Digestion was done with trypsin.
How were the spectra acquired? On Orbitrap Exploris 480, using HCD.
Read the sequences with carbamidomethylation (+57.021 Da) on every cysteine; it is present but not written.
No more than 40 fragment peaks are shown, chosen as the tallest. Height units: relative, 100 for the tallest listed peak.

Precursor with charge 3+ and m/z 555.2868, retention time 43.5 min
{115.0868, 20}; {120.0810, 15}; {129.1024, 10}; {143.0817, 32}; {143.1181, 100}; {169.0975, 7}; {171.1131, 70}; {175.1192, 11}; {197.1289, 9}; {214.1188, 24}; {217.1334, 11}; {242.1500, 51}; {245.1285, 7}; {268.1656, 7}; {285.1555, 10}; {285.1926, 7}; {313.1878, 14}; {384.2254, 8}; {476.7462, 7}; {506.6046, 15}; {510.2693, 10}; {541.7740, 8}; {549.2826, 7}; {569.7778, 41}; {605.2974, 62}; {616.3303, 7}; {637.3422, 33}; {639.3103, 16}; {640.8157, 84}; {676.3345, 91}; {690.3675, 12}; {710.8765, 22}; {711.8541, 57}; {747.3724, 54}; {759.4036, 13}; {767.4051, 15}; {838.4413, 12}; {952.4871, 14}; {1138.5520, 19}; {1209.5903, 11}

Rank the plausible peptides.
GLAAAAAGENAKEYTAR
Match confidence: 0.99

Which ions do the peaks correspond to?
y1 +R at 175.1192, y4 +YTA at 510.2693, y5 +E at 639.3103, y6 +K at 767.4051, y7 +A at 838.4413, y8 +N at 952.4871, y8++ at 476.7462, y10 +GE at 1138.5520, y10++ at 569.7778, y11 +A at 1209.5903, y11++ at 605.2974, y12++ +A at 640.8157, y13++ +A at 676.3345, y14++ +A at 711.8541, y15++ +A at 747.3724, b2 +GL at 171.1131, b3 +A at 242.1500, b4 +A at 313.1878, b5 +A at 384.2254, a2 at 143.1181, a4 at 285.1926, prec-H2O+++ at 549.2826, internal-AA-CO at 115.0868, internal-AA at 143.0817, internal-AAA at 214.1188, internal-AAAA at 285.1555

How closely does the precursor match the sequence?
With a calculated m/z of 555.2848, the error comes to +3.6 ppm.